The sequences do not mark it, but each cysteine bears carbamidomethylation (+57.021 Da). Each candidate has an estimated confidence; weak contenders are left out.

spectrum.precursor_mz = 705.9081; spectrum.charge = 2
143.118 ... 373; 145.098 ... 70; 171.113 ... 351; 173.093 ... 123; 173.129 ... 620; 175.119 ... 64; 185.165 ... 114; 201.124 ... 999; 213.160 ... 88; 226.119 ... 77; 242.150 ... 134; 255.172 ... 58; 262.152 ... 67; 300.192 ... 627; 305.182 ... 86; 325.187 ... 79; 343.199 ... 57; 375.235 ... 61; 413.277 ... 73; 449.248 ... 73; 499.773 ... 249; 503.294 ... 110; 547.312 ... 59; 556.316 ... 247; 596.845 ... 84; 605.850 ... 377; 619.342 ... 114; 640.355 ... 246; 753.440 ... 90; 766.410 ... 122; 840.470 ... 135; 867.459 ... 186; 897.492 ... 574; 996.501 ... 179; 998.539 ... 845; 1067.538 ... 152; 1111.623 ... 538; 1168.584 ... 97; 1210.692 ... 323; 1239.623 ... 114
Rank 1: TVVLTGSLHQLSR
Confidence in the match: 0.99
Modified residues: none | Share of listed intensity explained: 75% | Bond coverage: 11 of 12 | Protein match: DNA ligase (ligA, Q7MBH2) | Position in protein: 603-615 | Organism: Photorhabdus laumondii | Neutral mass: 1409.802 Da
Explained peaks: 175.119 (y1), 262.152 (y2), 375.235 (y3), 503.294 (y4), 640.355 (y5), 753.440 (y6), 840.470 (y7), 897.492 (y8), 449.248 (y8 2+), 998.539 (y9), 499.773 (y9 2+), 1111.623 (y10), 556.316 (y10 2+), 1210.692 (y11), 605.850 (y11 2+), 201.124 (b2), 300.192 (b3), 413.277 (b4), 547.312 (y10-H2O 2+), 596.845 (y11-H2O 2+), 173.129 (a2), 185.165 (internal VL-CO), 213.160 (internal VL), 242.150 (internal QL)

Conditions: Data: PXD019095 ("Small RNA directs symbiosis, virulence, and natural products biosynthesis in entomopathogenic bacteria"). Sample source (organism): Photorhabdus laumondii. The study examines how the Hfq-dependent small RNA ArcZ controls specialized metabolite production in entomopathogenic bacteria by base-pairing with the mRNA of the repressor HexA. Label-free proteomics of bacterial cell pellets was used alongside transcriptomics to describe the regulon. The peptides result from digestion with trypsin. Run on Q Exactive.